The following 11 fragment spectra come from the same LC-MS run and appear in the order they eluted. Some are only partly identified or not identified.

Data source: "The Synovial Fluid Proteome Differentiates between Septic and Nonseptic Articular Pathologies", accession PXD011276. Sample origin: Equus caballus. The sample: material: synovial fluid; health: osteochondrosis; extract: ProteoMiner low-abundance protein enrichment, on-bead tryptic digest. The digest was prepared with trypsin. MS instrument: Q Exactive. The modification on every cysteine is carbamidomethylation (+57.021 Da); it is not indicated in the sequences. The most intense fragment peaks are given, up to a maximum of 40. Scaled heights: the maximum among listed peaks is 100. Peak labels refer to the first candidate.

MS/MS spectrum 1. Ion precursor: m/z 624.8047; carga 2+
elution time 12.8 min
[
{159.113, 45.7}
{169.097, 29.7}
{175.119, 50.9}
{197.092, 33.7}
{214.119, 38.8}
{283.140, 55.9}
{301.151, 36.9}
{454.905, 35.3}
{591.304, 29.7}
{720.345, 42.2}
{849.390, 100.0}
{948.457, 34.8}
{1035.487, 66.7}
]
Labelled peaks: 175.119 = y1, 197.092 = b2-17, 214.119 = b2, 283.140 = b3-18, 301.151 = b3, 591.304 = y4, 720.345 = y5, 849.390 = y6, 948.457 = y7, 1035.487 = y8
What it could be:
#1 VNSVEECQKR [very strong, 99%]
Formula: C49H85N17O19S
Calculated monoisotopic mass: 1247.5928 Da
Mass error: +1.6 ppm
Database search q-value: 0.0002
Protein: Kallikrein B1 (KLKB1, A0A5F5PM23)
Residues the ladder does not order: V1-N2, C7-K9

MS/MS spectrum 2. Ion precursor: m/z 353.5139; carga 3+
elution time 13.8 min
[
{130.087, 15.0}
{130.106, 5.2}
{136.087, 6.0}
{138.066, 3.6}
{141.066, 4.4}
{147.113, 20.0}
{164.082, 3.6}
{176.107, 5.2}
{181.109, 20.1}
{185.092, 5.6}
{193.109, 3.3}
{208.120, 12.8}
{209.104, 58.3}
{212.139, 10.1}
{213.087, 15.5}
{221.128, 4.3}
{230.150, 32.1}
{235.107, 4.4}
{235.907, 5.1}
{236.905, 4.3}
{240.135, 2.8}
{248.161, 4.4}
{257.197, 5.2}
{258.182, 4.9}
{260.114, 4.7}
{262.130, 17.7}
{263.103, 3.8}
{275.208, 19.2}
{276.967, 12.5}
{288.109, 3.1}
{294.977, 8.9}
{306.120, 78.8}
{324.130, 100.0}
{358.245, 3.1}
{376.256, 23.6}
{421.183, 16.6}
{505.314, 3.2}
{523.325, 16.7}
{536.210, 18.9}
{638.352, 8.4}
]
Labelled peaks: 130.087 = y1-17, 147.113 = y1, 181.109 = a2, 185.092 = internal-DP-28, 209.104 = b2, 212.139 = internal-TK-18, 213.087 = internal-DP, 230.150 = internal-TK, 235.107 = internal-DF-28, 257.197 = y2-18, 258.182 = y2-17, 263.103 = internal-DF, 275.208 = y2, 306.120 = b3-18, 324.130 = b3, 358.245 = y3-18, 376.256 = y3, 421.183 = b4, 505.314 = y4-18, 523.325 = y4, 536.210 = b5, 638.352 = y5
What it could be:
#1 HADPDFTKK [very strong, 99%]
Formula: C47H71N13O15
Calculated monoisotopic mass: 1057.5193 Da
Mass error: +0.6 ppm
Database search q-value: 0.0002
Protein: Inter-alpha-trypsin inhibitor heavy chain 2 (ITIH2, F7DAF6)
Residues the ladder does not order: H1-A2

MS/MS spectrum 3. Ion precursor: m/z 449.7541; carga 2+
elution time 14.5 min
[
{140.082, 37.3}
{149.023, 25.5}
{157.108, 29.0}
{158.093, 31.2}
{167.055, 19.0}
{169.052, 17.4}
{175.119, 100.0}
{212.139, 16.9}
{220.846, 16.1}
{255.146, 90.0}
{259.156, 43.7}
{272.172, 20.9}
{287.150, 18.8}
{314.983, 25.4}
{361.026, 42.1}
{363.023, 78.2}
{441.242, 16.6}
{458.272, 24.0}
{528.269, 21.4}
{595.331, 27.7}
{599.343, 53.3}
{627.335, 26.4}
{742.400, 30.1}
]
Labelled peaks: 157.108 = y1-18, 158.093 = y1-17, 175.119 = y1, 255.146 = y2-17, 272.172 = y2, 287.150 = b2-17, 458.272 = y4, 528.269 = b4, 595.331 = y5, 599.343 = a5, 627.335 = b5, 742.400 = y6
What it could be:
#1 RFHSVPR [very strong, 99%]
Formula: C40H63N15O9
Calculated monoisotopic mass: 897.4933 Da
Mass error: +0.4 ppm
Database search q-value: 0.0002
Protein: Extracellular matrix protein 1 (ECM1, F6QYS3)
Residues the ladder does not order: none

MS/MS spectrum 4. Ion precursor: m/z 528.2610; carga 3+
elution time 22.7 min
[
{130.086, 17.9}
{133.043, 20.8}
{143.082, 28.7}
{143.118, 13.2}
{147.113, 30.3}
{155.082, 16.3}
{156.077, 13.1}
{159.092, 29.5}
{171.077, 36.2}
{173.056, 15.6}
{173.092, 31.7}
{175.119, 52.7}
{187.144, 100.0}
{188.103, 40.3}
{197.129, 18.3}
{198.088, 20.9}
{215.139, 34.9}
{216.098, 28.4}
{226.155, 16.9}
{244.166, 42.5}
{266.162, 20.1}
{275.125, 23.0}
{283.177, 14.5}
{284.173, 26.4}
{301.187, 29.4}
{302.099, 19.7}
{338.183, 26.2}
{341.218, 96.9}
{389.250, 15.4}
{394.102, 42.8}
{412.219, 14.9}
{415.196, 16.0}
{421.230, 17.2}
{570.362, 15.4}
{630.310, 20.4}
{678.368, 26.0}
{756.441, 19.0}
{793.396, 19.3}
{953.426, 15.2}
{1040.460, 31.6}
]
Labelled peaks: 130.086 = y1-17, 133.043 = Imm-C(cam), 147.113 = y1, 188.103 = a2, 198.088 = b2-18, 216.098 = b2, 266.162 = y2-18, 284.173 = y2, 301.187 = a3, 338.183 = internal-SLH, 412.219 = b4-18, 421.230 = y3, 678.368 = y6, 793.396 = y7, 953.426 = y8, 1040.460 = y9
What it could be:
#1 NTLTLSCDGSLHHK [very strong, 99%]
Formula: C65H107N21O23S
Calculated monoisotopic mass: 1581.7569 Da
Mass error: +2.7 ppm
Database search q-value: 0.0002
Protein: Apolipoprotein B (APOB, A0A3Q2HRX3)
Residues the ladder does not order: N1-T2, L3-L5, G9-L11

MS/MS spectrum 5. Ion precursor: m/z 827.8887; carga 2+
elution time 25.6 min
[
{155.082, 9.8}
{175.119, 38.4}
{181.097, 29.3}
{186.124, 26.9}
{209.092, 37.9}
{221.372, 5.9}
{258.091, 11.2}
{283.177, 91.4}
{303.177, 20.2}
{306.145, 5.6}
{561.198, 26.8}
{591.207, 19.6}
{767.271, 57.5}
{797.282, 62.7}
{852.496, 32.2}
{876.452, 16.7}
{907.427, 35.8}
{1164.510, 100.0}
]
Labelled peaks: 155.082 = internal-PG, 175.119 = y1, 181.097 = a2, 186.124 = internal-GK, 209.092 = b2, 258.091 = internal-PC, 283.177 = internal-PGK, 303.177 = y2, 306.145 = b3, 907.427 = y8, 1164.510 = y10
What it could be:
#1 [Gln->pyro-Glu]-QPPGKPCPGSAYEQR [strong, 90%]
Formula: C71H107N21O23S
Calculated monoisotopic mass: 1653.7569 Da
Mass error: +3.6 ppm
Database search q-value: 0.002
Protein: Complement factor properdin (CFP, F6SP74)
Residues the ladder does not order: Q1-P2, G4-K5, P6-C7, P8-E13

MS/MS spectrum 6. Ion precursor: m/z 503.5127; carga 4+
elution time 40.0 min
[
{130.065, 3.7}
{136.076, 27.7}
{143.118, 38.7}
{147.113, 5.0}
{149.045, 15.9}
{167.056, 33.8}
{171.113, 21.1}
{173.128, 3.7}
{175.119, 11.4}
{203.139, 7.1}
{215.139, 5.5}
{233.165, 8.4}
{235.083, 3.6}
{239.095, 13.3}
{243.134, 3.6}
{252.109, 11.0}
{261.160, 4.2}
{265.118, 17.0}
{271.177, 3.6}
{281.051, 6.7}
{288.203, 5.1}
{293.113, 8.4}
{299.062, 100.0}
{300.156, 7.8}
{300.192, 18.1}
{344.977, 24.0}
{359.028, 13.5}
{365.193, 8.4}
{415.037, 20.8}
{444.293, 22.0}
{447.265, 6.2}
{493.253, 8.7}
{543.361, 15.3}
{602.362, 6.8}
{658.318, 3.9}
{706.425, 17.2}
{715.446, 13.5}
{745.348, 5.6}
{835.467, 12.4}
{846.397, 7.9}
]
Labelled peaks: 147.113 = y1, 235.083 = b2-17, 252.109 = b2, 365.193 = b3, 493.253 = b4, 658.318 = y6, 745.348 = y7, 846.397 = y8
What it could be:
#1 NHLQLEGLFLTSGEHTSK [strong, 90%]
Formula: C88H139N25O29
Calculated monoisotopic mass: 2010.0171 Da
Mass error: +2.3 ppm
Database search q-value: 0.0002
Protein: Apolipoprotein B (APOB, A0A3Q2HRX3)
Residues the ladder does not order: N1-H2, L5-L10, G13-S17

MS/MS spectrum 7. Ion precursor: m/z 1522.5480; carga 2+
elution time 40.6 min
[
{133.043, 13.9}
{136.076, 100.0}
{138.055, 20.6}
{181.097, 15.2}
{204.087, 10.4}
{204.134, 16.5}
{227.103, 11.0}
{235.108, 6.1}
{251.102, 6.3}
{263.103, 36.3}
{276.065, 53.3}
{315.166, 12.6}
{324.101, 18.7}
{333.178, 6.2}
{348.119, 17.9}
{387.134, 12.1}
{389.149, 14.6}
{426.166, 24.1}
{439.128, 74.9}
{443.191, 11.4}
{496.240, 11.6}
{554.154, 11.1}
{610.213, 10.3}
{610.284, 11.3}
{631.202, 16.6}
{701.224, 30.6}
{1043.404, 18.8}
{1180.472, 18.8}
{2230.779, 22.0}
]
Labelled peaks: 133.043 = Imm-C(cam), 136.076 = Imm-Y, 204.134 = y2, 227.103 = internal-PE, 235.108 = a2, 263.103 = b2, 276.065 = internal-CD, 315.166 = y3-18, 324.101 = internal-YC, 333.178 = y3, 387.134 = internal-PEC, 389.149 = internal-CDI, 426.166 = b3, 439.128 = internal-DYC, 496.240 = y4, 554.154 = internal-DYCD, 610.284 = y5, 631.202 = internal-PECED, 701.224 = b5, 1043.404 = y9, 1180.472 = y10, 2230.779 = y18
What it could be:
#1 FDYCDIPECEDECMHCSGENYEGK [strong, 90%]
Formula: C123H174N32O49S5
Calculated monoisotopic mass: 3043.0711 Da
Mass error: +3.4 ppm
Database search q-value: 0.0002
Protein: Plasminogen (PLG, A0A9L0SQ87)
Residues the ladder does not order: F1-D2, C4-D5, P7-M14, C16-E19, G23-K24

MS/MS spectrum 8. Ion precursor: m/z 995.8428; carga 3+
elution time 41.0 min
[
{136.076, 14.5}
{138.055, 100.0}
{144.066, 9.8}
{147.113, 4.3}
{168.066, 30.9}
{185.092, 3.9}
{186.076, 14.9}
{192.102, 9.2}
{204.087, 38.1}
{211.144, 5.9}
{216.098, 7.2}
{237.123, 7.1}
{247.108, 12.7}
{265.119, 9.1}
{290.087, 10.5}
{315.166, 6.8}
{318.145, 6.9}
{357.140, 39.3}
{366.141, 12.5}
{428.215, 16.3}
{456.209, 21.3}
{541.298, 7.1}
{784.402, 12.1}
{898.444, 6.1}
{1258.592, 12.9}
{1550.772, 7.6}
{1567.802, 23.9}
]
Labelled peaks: 136.076 = Imm-Y, 147.113 = y1, 237.123 = a2, 247.108 = b2-18, 265.119 = b2, 315.166 = y6-18^2, 318.145 = b3-18, 357.140 = internal-PSGD, 456.209 = internal-PSGDV, 784.402 = y7, 898.444 = y8, 1258.592 = y11, 1550.772 = y14-17, 1567.802 = y14
What it could be:
#1 YTASSQVLLPSGDVPLVCTVNHSNGNKK [weak, 60%]

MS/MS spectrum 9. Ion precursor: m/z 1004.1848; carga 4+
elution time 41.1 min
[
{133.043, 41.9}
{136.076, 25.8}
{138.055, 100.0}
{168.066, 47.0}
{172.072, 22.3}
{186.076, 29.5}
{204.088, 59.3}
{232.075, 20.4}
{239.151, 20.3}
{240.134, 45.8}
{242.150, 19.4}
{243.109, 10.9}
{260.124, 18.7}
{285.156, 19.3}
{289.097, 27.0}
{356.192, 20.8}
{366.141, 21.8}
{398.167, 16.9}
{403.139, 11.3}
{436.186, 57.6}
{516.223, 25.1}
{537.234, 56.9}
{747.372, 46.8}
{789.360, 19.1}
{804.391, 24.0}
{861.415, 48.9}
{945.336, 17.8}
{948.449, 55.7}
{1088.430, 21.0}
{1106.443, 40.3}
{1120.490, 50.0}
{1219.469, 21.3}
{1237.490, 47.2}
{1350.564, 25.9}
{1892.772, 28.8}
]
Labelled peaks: 133.043 = Imm-C(cam), 136.076 = Imm-Y, 172.072 = internal-GN, 232.075 = internal-CA, 242.150 = internal-LQ, 243.109 = internal-AGN, 285.156 = internal-GNL, 289.097 = internal-CQ, 356.192 = internal-NLQ, 398.167 = internal-PGQD, 403.139 = internal-CAGN, 436.186 = y3, 537.234 = y4, 747.372 = y6, 789.360 = b6, 804.391 = y7, 861.415 = y8, 948.449 = y9, 1088.430 = b9-18, 1106.443 = b9, 1120.490 = y11, 1219.469 = b10-18, 1237.490 = b10, 1350.564 = b11, 1892.772 = y18
What it could be:
#1 LYDHM[Oxidation]IDDSMICAGNLQKPGQDSCQGDSGGPLTCEK [strong, 90%]
Formula: C162H257N47O62S5
Calculated monoisotopic mass: 4012.7006 Da
Mass error: +2.4 ppm
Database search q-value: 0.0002
Protein: Factor VII-activating protease (HABP2, A0A5F5PJC3)
Residues the ladder does not order: L1-I6, D7-S9, C12-K18, P19-Q25, G26-D27, P31-L32, C34-K36

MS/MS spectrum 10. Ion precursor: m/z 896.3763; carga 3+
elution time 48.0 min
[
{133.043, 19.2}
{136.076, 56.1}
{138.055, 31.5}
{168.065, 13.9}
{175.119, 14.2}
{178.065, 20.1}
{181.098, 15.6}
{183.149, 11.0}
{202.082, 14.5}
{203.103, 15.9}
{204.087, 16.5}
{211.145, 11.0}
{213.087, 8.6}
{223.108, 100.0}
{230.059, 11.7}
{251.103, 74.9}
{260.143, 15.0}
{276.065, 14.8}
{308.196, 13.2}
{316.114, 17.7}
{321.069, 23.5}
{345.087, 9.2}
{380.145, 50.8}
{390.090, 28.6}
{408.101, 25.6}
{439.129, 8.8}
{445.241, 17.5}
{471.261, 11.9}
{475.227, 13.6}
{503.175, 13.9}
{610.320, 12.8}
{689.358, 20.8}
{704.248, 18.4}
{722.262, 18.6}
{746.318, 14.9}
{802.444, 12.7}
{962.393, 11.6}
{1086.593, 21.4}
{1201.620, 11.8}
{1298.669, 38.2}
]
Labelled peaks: 133.043 = a1, 136.076 = Imm-Y, 203.103 = y2, 308.196 = internal-PPL, 316.114 = internal-DAE, 321.069 = b2, 390.090 = b3-18, 408.101 = b3, 439.129 = internal-YCD, 445.241 = y4, 471.261 = internal-PPLY, 503.175 = b4-18, 704.248 = b6-18, 722.262 = b6, 746.318 = internal-PPLYCD
What it could be:
#1 CCSINSPPLYCDSEIDAEMKNSP [weak, 60%]

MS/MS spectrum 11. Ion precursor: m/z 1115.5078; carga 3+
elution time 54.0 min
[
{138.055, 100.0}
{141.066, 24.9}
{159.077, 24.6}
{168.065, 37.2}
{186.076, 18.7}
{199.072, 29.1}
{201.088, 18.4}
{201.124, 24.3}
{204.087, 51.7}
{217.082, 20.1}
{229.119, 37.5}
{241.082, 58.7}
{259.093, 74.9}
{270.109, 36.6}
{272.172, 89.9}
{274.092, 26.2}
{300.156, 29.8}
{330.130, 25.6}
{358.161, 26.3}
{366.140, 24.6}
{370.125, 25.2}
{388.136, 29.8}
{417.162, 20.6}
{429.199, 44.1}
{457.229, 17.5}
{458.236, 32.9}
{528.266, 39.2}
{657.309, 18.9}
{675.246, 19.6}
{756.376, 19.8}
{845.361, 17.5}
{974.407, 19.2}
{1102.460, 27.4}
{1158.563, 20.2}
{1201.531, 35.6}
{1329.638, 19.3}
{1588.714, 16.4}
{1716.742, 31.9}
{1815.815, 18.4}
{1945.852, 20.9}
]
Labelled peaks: 141.066 = b2-18, 159.077 = b2, 270.109 = b3-18, 272.172 = y2, 300.156 = internal-VEA, 330.130 = internal-EAE, 358.161 = internal-EEV, 370.125 = internal-EEE-18, 388.136 = internal-EEE, 417.162 = b4, 429.199 = internal-VEAE, 457.229 = internal-EEVV, 458.236 = y4, 675.246 = b6, 845.361 = y7, 974.407 = y8, 1102.460 = y9, 1201.531 = y10, 1329.638 = y11, 1716.742 = y14, 1815.815 = y15
What it could be:
#1 ASEEEEVVEAEVVEVEEEKVQEEEEGEPR [strong, 90%]
Formula: C138H218N34O62
Calculated monoisotopic mass: 3343.4951 Da
Mass error: +1.9 ppm
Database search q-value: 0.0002
Protein: Serpin family A member 10 (SERPINA10, A0A5F5Q4D2)
Residues the ladder does not order: A1-S2, V7-E14, G26-E27, P28-R29